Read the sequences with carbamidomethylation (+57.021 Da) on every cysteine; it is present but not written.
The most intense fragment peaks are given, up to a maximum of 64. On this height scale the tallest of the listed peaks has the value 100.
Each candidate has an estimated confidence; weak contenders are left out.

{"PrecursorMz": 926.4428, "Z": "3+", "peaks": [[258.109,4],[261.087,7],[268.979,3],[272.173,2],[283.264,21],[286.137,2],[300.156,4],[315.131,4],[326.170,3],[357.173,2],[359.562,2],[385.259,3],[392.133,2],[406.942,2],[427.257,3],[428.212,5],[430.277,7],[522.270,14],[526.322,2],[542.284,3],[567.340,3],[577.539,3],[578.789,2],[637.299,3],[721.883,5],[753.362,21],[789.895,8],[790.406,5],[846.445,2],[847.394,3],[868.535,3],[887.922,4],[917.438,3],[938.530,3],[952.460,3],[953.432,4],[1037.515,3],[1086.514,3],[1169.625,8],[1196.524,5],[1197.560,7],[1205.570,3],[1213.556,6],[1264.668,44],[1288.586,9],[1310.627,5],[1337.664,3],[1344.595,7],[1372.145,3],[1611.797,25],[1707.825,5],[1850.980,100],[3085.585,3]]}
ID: VFAEQEGLEYPLLSDFWPHGEASR, 90%
PTMs: none | Formula: C128H181N31O39 | Calculated mass: 2776.3133 Da | Matched intensity: 17% | Bond coverage: 7 of 23 | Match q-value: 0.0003 | Precursor neutral mass: 2776.307 Da | Residues whose order the peaks leave open: V1-E6, G7-L8, P11-L13, S14-D15, F16-W17, P18-R24
Fragment matches:
  1611.797 y14
  753.362 y7
  1288.586 y11
  887.922 y15²⁺
  952.460 y16²⁺
  1037.515 y18²⁺
  1086.514 y9

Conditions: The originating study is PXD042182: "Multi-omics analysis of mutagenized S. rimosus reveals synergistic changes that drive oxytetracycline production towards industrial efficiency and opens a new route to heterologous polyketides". The analysed material came from Streptomyces rimosus subsp. rimosus. Sample details: material: cells. Proteins were cut into peptides with trypsin. Data were collected on Q Exactive HF. Peaks come from MaxQuant's processed lists, in which most multiply charged fragments are given as 1+.